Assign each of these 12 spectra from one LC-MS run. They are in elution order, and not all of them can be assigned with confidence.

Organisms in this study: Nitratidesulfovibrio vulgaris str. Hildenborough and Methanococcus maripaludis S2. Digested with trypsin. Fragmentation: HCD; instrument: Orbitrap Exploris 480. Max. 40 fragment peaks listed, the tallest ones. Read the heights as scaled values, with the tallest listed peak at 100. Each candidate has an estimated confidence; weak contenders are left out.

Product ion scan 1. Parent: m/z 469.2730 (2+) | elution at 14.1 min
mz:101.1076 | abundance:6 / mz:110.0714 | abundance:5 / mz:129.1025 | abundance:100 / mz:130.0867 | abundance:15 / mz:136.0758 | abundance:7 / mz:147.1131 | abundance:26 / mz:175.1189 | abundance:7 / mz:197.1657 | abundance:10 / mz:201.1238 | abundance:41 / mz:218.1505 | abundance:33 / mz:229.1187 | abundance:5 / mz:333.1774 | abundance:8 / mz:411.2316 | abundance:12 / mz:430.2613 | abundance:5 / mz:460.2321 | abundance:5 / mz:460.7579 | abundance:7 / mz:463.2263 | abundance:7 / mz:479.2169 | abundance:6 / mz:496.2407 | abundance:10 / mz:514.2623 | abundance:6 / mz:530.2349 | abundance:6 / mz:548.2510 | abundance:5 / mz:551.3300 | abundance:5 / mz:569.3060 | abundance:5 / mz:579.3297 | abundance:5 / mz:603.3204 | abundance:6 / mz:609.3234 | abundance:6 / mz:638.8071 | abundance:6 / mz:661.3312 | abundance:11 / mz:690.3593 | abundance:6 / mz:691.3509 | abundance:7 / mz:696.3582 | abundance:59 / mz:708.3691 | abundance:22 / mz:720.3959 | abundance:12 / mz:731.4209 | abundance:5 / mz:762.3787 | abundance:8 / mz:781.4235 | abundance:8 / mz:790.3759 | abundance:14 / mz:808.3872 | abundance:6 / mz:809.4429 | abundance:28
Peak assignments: y1 +K 147.1131 | y2 +A 218.1505 | y3 +D 333.1774 | y4 +Y 496.2407 | y5 +L 609.3234 | y6 +S 696.3582 | y7 +I 809.4429 | b6 720.3959 | y1-H2O 129.1025 | y1-NH3 130.0867 | y2-NH3 201.1238 | y4-NH3 479.2169 | a1 101.1076 | p-NH3 2+ 460.7579 | Y immonium 136.0758
Peptide call: KISLYDAK
Probability: 99%
Next best: none found

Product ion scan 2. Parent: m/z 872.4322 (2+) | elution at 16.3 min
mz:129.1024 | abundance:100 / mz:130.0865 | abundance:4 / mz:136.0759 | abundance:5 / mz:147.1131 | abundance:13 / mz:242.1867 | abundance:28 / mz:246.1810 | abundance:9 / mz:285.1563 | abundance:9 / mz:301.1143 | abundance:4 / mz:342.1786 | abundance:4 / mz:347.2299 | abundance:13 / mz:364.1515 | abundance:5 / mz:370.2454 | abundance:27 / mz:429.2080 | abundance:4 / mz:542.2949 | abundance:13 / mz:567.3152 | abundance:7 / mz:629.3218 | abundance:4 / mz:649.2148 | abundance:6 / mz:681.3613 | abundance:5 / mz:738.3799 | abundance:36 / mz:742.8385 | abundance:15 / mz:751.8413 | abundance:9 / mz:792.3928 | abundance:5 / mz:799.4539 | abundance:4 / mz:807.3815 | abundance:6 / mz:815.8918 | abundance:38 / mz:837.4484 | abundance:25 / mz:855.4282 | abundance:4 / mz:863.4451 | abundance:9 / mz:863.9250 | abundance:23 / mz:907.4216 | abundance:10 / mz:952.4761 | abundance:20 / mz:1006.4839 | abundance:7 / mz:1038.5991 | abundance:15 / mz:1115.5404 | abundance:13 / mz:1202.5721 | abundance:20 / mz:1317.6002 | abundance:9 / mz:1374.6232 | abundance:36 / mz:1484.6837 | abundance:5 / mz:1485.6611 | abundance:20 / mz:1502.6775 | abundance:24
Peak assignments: y1 +K 147.1131 | y2 +V 246.1810 | y3 +T 347.2299 | y5 +GY 567.3152 | y6 +N 681.3613 | y7 +G 738.3799 | y8 +V 837.4484 | y9 +D 952.4761 | y10 +Y 1115.5404 | y11 +S 1202.5721 | y12 +D 1317.6002 | y13 +G 1374.6232 | y14 +Q 1502.6775 | y14 2+ 751.8413 | y15 2+ +K 815.8918 | b2 +IK 242.1867 | b3 +Q 370.2454 | b5 +GD 542.2949 | b6 +S 629.3218 | b7 +Y 792.3928 | b8 +D 907.4216 | b9 +V 1006.4839 | y1-H2O 129.1024 | y1-NH3 130.0865 | y14-NH3 1485.6611 | y14-H2O 2+ 742.8385 | y15-NH3 2+ 807.3815 | p-NH3 2+ 863.9250 | int QGD 301.1143 | int KQGD 429.2080 | Y immonium 136.0759
Peptide call: IKQGDSYDVGNGYTVK
Probability: 99%
Next best: none found

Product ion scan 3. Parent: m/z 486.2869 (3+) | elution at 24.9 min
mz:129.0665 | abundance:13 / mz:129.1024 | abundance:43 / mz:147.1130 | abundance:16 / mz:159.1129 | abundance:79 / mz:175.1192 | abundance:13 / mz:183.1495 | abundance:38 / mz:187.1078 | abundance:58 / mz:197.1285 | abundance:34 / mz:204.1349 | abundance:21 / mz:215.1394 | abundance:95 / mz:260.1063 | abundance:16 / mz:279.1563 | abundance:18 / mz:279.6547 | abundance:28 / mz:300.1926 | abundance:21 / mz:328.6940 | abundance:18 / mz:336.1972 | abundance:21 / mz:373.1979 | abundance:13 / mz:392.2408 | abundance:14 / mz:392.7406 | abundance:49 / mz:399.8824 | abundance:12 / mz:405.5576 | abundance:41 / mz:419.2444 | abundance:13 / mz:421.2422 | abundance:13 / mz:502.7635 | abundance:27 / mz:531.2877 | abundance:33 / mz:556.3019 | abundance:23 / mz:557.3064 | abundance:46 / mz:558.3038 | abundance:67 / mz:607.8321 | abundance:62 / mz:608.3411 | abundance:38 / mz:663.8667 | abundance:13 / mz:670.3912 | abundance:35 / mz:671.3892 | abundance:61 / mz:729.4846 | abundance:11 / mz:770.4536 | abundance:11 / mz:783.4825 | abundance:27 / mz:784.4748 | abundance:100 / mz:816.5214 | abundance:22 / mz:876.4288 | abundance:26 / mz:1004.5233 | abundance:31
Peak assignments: y1 +K 147.1130 | y6 729.4846 | y7 +S 816.5214 | y11 2+ 608.3411 | y1-H2O 129.1024 | y12-NH3 2+ 663.8667
Peptide call: IQN(deam)GNLSEVILKK
Probability: 60%
Next best: IQNGN(deam)LSEVILKK, probability 10%

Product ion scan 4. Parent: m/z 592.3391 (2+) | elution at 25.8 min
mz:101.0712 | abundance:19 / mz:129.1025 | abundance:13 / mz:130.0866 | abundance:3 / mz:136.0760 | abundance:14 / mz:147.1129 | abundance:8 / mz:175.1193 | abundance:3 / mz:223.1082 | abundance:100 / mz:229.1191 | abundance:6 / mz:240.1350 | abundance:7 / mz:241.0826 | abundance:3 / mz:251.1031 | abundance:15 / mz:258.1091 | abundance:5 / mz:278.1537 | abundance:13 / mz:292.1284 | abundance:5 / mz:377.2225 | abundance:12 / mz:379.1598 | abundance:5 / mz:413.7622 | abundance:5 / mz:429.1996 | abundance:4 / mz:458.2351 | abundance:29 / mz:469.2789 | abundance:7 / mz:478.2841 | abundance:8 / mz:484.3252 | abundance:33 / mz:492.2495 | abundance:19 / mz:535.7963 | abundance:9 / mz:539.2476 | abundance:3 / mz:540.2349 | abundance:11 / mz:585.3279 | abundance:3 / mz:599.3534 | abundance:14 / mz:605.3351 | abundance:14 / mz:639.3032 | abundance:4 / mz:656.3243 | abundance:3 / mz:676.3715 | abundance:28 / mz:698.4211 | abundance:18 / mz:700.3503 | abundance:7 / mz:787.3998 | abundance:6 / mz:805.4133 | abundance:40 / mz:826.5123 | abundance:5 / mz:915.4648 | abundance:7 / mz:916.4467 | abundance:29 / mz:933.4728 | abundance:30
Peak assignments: y1 +R 175.1193 | y4 +PVI 484.3252 | y5 +D 599.3534 | y6 +V 698.4211 | y7 +K 826.5123 | y7 2+ 413.7622 | y8 2+ +E 478.2841 | y9 2+ +D 535.7963 | b2 +LD 229.1191 | b5 +EKV 585.3279 | b6 +D 700.3503 | y8-H2O 2+ 469.2789
Peptide call: LDEKVDPVIR
Probability: 99%
Next best: none found

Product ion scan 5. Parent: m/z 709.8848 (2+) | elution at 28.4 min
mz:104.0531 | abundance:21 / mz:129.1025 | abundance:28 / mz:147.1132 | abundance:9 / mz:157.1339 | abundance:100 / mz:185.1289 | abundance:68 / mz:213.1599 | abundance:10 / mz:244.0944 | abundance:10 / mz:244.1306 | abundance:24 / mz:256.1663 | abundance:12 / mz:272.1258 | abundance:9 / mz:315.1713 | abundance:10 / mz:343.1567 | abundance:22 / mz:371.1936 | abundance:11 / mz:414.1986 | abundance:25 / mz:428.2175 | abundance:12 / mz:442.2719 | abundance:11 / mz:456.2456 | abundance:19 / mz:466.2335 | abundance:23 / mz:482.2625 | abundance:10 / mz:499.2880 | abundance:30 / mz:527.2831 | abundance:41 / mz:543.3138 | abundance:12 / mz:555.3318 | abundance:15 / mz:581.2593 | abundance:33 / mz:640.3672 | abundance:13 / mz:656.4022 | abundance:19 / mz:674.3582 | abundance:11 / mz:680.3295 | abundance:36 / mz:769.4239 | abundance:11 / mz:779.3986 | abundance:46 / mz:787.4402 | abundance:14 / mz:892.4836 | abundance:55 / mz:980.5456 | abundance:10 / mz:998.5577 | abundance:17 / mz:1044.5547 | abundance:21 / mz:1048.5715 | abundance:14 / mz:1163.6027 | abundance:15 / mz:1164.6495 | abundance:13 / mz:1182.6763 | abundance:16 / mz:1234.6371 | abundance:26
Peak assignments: y4 466.2335 | y5 +D 581.2593 | y6 +V 680.3295 | y7 +V 779.3986 | y8 +I 892.4836 | y10 +GV 1048.5715 | y11 +D 1163.6027 | y12 +A 1234.6371 | y13 2+ +I 674.3582 | b2 +AI 185.1289 | b3 +A 256.1663 | b4 +D 371.1936 | b5 +G 428.2175 | b6 +V 527.2831 | b7 +I 640.3672 | b12 1182.6763 | a2 157.1339 | a6 499.2880 | int VI 213.1599 | int ADG 244.0944 | int DK 244.1306 | int DGV 272.1258 | M immonium 104.0531
Peptide call: AIADGVIVVDKTMS
Probability: 99%
Next best: none found

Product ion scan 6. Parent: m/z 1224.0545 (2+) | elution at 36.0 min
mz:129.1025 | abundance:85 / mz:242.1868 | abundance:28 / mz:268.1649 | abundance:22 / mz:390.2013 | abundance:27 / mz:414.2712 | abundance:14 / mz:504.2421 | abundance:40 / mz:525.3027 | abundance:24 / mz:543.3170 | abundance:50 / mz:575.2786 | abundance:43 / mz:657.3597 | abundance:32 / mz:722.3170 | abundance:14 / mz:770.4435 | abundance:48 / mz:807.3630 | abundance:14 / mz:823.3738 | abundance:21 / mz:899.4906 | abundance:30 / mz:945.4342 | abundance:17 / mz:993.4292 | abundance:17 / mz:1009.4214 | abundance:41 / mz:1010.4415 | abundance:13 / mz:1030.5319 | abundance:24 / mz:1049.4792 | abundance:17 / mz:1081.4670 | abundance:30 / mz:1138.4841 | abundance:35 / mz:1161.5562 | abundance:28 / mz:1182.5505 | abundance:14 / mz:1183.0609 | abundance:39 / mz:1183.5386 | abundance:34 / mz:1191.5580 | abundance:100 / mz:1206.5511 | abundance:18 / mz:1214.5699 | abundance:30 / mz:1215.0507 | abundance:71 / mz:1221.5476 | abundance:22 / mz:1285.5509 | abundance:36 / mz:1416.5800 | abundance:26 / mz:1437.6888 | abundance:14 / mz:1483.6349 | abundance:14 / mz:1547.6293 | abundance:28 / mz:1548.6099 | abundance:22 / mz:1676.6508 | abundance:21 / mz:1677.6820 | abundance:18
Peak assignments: y3 +NEK 390.2013 | y4 +N 504.2421 | y5 +A 575.2786 | y6 +M(ox) 722.3170 | y7 +T 823.3738 | y9 +GE 1009.4214 | y10 +E 1138.4841 | y11 +F 1285.5509 | y12 +M 1416.5800 | y13 +M 1547.6293 | y14 +E 1676.6508 | b4 414.2712 | b5 +E 543.3170 | b6 +N 657.3597 | b7 +L 770.4435 | b8 +E 899.4906 | b9 +M 1030.5319 | b10 +M 1161.5562 | b12 +FE 1437.6888 | y1-H2O 129.1025 | y9-CH4SO 945.4342 | y11-CH4SO 1221.5476 | y13-CH4SO 1483.6349 | b3-H2O 268.1649 | b5-H2O 525.3027 | p-CH4SO 2+ 1191.5580 | p-NH3 2+ 1215.0507 | int LK 242.1868
Peptide call: ATLKENLEMMFEGETM(ox)ANNEK with an M+1 precursor
Probability: 99%
Next best: none found

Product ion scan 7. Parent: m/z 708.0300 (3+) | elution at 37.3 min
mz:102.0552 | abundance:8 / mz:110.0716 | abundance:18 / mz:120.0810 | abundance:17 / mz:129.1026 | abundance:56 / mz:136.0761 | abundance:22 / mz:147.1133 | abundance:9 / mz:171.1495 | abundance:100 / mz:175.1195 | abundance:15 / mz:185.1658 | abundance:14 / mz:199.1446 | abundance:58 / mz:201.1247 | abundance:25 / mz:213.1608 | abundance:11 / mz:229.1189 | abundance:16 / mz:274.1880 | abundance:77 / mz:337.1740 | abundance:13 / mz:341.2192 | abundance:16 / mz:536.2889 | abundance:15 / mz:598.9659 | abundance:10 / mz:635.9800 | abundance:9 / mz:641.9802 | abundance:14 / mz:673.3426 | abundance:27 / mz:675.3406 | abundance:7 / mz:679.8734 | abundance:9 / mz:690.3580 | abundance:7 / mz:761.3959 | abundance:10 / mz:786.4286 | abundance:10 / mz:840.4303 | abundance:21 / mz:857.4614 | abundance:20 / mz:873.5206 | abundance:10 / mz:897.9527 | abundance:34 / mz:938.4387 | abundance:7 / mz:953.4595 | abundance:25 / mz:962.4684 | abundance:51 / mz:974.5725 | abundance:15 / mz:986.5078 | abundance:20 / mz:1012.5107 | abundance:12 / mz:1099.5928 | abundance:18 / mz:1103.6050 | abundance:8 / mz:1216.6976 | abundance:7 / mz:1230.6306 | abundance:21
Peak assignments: y1 +R 175.1195 | y2 +V 274.1880 | y4 +FD 536.2889 | y5 +H 673.3426 | y5 2+ 337.1740 | y6 +L 786.4286 | y7 +A 857.4614 | y8 +E 986.5078 | y9 +L 1099.5928 | y10 +M 1230.6306 | y11 2+ +K 679.8734 | y12 2+ +Y 761.3959 | y14 2+ +GT 840.4303 | y15 2+ +N(deam) 897.9527 | y15 3+ 598.9659 | y16 2+ +E 962.4684 | y16 3+ 641.9802 | b2 +VV 199.1446 | y16-H2O 2+ 953.4595 | a2 171.1495 | int VE-CO 201.1247 | int VE 229.1189 | E immonium 102.0552 | H immonium 110.0716 | F immonium 120.0810 | Y immonium 136.0761
Peptide call: VVEN(deam)GTYKMLEALHFDVR
Probability: 99%
Next best: none found

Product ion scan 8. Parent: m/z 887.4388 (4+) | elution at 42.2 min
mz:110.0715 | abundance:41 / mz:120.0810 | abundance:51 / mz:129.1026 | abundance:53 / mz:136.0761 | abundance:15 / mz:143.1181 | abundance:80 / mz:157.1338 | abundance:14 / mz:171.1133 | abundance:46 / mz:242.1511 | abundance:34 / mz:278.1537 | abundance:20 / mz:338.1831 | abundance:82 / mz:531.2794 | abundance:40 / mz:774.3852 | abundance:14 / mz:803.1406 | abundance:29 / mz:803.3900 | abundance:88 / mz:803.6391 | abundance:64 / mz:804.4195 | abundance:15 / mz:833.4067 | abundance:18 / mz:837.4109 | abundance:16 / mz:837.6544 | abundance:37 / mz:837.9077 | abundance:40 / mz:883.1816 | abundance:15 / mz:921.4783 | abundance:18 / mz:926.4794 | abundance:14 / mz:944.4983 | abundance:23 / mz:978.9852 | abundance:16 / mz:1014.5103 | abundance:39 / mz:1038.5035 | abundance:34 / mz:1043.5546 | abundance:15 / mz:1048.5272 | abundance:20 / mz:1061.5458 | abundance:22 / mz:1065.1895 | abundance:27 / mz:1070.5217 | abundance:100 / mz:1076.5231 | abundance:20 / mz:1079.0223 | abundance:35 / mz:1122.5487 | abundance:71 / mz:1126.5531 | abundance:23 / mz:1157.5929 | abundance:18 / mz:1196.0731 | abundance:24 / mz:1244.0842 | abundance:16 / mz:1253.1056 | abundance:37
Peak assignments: y10 1061.5458 | y10 2+ 531.2794 | y19 2+ 1076.5231 | y28 3+ 1070.5217 | y28 4+ 803.1406 | b3 +TVH 338.1831 | y8-H2O 833.4067 | y10-H2O 1043.5546 | p-NH3 4+ 883.1816 | H immonium 110.0715 | F immonium 120.0810 | Y immonium 136.0761 | y28 4+ isotope 803.3900 | y28 4+ 2nd isotope 803.6391
Peptide call: TVHPPLEEMDFVEDYARDLVEPLN(-nh3)GAKEGHR
Probability: 35%
Next best: none found

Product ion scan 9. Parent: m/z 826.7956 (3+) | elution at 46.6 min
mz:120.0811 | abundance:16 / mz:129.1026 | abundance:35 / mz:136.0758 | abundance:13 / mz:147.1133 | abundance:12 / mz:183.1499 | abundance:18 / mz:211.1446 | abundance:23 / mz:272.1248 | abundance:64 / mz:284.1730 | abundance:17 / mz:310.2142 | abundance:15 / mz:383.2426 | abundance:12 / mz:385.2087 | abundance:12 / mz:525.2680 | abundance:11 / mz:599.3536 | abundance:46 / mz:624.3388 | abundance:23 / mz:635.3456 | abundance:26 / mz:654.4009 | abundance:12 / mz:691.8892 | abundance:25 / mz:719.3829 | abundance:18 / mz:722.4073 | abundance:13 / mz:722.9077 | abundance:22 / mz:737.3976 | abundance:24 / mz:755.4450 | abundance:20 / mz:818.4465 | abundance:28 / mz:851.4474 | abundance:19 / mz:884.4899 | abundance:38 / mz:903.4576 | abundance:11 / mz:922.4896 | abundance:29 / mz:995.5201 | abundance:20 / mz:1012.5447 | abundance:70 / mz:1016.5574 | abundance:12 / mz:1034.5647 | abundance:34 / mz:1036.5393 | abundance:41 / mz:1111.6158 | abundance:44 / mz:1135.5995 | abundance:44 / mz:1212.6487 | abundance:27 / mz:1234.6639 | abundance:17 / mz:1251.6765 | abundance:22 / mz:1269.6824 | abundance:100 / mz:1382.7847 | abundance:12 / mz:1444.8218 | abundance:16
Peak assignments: y1 +K 147.1133 | y6 722.4073 | y7 +E 851.4474 | y8 +A 922.4896 | y9 +N 1036.5393 | y10 +V 1135.5995 | y11 +V 1234.6639 | y13 +PL 1444.8218 | y13 2+ 722.9077 | b7 737.3976 | b10 +PSL 1034.5647 | y1-H2O 129.1026 | b7-H2O 719.3829 | b9-H2O 903.4576 | b10-H2O 1016.5574 | int PLV 310.2142 | F immonium 120.0811
Peptide call: GH(ox)KIEGVPSLPLVVNAEFESLVK
Probability: 35%
Next best: none found

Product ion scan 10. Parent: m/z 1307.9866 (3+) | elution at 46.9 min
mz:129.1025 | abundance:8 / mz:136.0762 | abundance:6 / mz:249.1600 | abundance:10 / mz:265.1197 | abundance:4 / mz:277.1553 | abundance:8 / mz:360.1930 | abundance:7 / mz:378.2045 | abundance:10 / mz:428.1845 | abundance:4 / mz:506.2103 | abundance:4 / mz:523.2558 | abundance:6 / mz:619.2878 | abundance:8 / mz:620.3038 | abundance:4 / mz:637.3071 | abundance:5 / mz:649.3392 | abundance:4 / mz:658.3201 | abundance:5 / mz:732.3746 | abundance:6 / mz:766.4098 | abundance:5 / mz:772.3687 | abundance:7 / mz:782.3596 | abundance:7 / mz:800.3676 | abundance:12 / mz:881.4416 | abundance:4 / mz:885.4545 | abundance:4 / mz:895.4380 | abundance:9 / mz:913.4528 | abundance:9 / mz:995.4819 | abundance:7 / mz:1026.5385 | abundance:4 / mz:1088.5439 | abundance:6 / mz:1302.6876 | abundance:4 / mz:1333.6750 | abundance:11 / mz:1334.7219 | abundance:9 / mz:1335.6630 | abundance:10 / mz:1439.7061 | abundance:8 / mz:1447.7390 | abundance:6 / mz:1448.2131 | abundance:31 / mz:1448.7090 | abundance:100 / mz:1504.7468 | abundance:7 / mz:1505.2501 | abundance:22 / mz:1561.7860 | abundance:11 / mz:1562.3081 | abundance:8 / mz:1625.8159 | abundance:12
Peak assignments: y6 766.4098 | y7 +D 881.4416 | y8 +N 995.4819 | y11 +PLQ 1333.6750 | y12 +N 1447.7390 | y24 2+ 1335.6630 | y26 2+ +PE 1448.7090 | y27 2+ +L 1505.2501 | y28 2+ +L 1561.7860 | y30 2+ +GA 1625.8159 | b2 +IY 277.1553 | b3 +T 378.2045 | b7 800.3676 | b8 +L 913.4528 | b9 +L 1026.5385 | y1-H2O 129.1025 | y26-H2O 2+ 1439.7061 | b3-H2O 360.1930 | b4-H2O 523.2558 | b7-H2O 782.3596 | b8-H2O 895.4380 | a2 249.1600 | a7 772.3687 | a8 885.4545 | int YT 265.1197 | int YTY 428.1845 | int PEFGNL 658.3201 | Y immonium 136.0762
Peptide call: IYTYMGALLPEFGNLN(deam)YSGAGQLNPLQNDFNKETK
Probability: 30%
Next best: IYTYMGALLPEFGN(deam)LNYSGAGQLNPLQNDFNKETK, probability 30%; IYTYMGALLPEFGNLNYSGAGQ(deam)LNPLQNDFNKETK, probability 20%

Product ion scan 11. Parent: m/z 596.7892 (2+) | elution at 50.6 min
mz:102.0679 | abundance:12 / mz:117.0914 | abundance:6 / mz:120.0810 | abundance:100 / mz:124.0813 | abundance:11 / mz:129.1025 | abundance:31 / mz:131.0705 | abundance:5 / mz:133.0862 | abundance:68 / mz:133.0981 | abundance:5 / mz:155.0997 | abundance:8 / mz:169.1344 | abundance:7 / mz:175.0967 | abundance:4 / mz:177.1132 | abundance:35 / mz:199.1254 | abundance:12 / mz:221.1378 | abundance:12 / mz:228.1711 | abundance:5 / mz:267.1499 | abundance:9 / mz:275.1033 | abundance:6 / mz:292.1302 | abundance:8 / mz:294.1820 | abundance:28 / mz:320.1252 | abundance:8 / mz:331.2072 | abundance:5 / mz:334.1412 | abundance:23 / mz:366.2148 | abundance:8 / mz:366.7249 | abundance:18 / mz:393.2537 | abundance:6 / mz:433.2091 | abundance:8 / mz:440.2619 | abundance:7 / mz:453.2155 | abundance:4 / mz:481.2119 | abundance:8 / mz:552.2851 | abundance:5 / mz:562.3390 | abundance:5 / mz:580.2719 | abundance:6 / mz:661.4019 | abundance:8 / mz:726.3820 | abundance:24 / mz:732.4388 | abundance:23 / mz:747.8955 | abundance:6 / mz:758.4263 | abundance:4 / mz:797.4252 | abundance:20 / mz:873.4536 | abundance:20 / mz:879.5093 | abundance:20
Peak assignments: y2 +KF 294.1820 | y3 +V 393.2537 | y6 +GEF 726.3820 | y7 +F 873.4536 | b3 +N(deam)GF 320.1252 | a3 292.1302 | int FGE 334.1412 | int GEFV 433.2091 | int FFGE 481.2119 | F immonium 120.0810
Peptide call: N(deam)GFFGEFVKF
Probability: 65%
Next best: none found

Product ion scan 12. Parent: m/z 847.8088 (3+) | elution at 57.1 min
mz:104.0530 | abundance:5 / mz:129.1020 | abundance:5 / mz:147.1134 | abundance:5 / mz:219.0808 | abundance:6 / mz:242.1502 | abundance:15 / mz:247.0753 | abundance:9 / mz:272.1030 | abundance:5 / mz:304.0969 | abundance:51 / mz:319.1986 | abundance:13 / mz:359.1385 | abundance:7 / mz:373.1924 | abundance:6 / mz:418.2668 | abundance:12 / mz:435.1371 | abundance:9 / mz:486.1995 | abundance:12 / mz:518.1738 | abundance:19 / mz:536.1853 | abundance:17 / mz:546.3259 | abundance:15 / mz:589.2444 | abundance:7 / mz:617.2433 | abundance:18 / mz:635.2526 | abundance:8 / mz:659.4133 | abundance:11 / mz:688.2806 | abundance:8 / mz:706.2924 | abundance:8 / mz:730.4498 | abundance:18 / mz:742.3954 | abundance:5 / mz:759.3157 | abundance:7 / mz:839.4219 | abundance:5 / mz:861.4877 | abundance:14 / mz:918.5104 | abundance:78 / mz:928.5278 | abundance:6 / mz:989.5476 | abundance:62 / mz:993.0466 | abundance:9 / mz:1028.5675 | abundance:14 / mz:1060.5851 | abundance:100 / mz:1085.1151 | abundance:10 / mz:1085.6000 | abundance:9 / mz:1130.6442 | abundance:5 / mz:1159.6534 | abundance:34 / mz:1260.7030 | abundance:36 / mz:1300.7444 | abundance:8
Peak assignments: y1 +K 147.1134 | y4 +SLA 418.2668 | y11 1130.6442 | y13 +AV 1300.7444 | y18 2+ 928.5278 | y19 2+ +E 993.0466 | y20 2+ +A 1028.5675 | y21 2+ +L 1085.1151 | b3 +AAV 242.1502 | b4 +M 373.1924 | y1-H2O 129.1020 | M immonium 104.0530
Peptide call: AAVMLAEALEEIAVDVAKEAVSLAK
Probability: 90%
Next best: none found